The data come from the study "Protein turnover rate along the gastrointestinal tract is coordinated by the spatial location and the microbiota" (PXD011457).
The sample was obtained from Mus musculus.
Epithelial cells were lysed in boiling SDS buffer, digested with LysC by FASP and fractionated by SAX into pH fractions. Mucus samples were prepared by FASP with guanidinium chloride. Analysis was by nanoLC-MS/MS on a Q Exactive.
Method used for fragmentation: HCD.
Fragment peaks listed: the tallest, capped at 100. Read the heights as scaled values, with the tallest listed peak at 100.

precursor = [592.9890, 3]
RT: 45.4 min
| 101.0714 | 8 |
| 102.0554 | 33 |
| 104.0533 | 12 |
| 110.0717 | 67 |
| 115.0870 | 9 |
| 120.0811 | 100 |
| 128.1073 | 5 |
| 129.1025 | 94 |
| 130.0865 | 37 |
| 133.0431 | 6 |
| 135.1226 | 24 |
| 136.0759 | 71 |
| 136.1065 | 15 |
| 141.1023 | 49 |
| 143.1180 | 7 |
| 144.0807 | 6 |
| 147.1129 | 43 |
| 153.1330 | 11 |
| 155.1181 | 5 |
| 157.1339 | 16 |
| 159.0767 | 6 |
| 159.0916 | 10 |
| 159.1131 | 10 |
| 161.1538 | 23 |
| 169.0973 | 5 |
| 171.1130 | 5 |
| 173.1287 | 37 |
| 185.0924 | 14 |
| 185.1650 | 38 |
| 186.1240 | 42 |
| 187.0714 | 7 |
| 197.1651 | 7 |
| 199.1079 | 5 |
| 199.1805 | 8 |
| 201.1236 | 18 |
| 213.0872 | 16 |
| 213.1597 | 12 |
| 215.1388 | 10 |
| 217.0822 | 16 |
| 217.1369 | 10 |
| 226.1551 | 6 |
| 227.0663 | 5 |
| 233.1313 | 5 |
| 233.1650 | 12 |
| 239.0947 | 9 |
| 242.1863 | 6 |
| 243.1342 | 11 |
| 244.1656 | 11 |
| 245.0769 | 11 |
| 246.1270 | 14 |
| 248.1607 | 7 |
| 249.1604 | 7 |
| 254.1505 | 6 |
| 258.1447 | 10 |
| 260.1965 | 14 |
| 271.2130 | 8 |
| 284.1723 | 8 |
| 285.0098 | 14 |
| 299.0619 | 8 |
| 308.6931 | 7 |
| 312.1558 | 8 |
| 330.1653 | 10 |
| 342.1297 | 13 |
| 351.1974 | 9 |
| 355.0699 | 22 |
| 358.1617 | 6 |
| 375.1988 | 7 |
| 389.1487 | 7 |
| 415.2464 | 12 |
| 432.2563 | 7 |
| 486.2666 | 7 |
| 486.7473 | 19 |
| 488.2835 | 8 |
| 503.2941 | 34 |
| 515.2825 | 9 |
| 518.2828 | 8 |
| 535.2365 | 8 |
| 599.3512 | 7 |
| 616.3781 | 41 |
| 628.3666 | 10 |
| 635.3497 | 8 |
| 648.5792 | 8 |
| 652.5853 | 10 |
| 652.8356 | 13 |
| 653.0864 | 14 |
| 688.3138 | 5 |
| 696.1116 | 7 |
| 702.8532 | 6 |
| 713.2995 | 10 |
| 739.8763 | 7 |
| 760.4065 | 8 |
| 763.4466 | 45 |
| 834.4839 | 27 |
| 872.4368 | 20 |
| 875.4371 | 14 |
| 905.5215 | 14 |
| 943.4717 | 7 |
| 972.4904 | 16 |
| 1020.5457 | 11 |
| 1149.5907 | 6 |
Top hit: [Carbamidomethyl]-KISEIEDAAFLAREK, probability 50% / K[Carbamidomethyl]ISEIEDAAFLAREK, probability 40%
The peaks do not settle the modification site.
From protein: Erlin-2 (Erlin2, Q8BFZ9) | Residues: 241-255 | Species: Mus musculus
Fragment ions (best match): {"imm(E)": 102.0554, "imm(F)": 120.0811, "y1-H2O+": 129.1025, "y1-NH3+": 130.0865, "b2-H2O++": 141.1023, "y1+": 147.1129, "b1+": 186.1240, "b4++": 258.1447, "a2+": 271.2130, "y5++": 308.6931, "int. ISE-H2O": 312.1558, "int. ISE": 330.1653, "int. IED": 358.1617, "y3+": 432.2563, "y4-NH3+": 486.2666, "y4+": 503.2941, "b4+": 515.2825, "y5-NH3+": 599.3512, "y5+": 616.3781, "b5+": 628.3666, "y13++": 739.8763, "y6+": 763.4466, "y7+": 834.4839, "b7+": 872.4368, "y8+": 905.5215, "b8+": 943.4717, "y9+": 1020.5457, "y10+": 1149.5907}